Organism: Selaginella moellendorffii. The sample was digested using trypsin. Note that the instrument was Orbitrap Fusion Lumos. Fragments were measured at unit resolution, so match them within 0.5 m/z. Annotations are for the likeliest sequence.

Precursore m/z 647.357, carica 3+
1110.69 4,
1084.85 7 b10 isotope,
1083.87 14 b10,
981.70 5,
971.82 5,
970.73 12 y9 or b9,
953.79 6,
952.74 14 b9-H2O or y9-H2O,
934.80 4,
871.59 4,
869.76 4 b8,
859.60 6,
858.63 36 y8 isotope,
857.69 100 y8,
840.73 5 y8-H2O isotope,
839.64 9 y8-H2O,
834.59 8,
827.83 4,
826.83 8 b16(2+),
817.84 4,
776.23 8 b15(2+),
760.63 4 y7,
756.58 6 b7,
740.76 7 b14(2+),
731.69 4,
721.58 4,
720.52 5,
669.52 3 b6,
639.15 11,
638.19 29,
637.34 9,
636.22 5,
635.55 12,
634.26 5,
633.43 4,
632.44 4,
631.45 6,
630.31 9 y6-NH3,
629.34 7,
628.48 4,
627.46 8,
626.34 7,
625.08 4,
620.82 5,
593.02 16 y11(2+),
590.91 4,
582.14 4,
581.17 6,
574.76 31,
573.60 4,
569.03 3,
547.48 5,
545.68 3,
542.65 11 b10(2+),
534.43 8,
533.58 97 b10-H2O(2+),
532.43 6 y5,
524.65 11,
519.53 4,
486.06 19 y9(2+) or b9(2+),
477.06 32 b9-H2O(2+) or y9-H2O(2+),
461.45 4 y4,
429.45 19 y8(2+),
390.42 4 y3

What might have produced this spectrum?
RVDNALSLTLPLDAATNR (99%)

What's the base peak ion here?
mz=857.69; ion=y8; description=the last 8 residues (PLDAATNR), charge 1+